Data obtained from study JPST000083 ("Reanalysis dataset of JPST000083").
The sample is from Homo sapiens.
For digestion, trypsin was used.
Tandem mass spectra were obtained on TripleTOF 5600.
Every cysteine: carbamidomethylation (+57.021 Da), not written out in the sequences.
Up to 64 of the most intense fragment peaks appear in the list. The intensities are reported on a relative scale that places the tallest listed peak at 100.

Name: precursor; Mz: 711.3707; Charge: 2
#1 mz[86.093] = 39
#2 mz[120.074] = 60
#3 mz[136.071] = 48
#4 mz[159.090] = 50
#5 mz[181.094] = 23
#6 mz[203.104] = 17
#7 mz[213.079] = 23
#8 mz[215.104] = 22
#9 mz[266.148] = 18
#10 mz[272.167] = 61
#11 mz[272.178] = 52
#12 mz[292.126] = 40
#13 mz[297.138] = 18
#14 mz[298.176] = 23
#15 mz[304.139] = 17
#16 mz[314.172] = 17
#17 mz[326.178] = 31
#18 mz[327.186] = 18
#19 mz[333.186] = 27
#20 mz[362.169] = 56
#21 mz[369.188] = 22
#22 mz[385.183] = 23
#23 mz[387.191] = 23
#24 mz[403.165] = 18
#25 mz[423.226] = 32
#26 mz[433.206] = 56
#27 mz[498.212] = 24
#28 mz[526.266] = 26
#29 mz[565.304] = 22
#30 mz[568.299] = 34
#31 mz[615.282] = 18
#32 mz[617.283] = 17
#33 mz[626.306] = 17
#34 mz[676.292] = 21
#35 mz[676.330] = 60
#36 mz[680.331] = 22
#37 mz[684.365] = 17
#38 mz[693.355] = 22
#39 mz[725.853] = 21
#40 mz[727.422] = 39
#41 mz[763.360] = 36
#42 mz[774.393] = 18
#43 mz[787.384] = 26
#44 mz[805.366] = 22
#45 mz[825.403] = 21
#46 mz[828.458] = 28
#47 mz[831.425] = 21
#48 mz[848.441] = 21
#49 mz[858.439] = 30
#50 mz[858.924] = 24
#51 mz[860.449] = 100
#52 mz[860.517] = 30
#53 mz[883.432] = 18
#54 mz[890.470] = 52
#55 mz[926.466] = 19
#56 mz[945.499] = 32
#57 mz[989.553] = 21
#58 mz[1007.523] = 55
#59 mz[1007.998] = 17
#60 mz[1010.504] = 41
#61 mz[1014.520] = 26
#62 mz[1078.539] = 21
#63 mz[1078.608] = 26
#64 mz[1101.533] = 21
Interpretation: DVFAVYGIAVDPR, 99%
Modifications: none
Formula: C66H100N16O19
Monoisotopic mass: 1420.7351 Da
Mass error: -5.8 ppm
Explained intensity: 18%
Cleavages seen: 6 of 12
Protein: DNA-directed RNA polymerase I subunit RPA1 (POLR1A, O95602)
Protein's organism: Homo sapiens
Neutral mass: 1420.727 Da
Order not shown by the fragments: D1-V2, G7-D11, P12-R13
Labelled peaks:
  215.104 b2
  272.167 y2
  327.186 y6-NH3++
  362.169 b3
  369.188 y3-H2O
  433.206 b4
  727.422 y7
  890.470 y8
  989.553 y9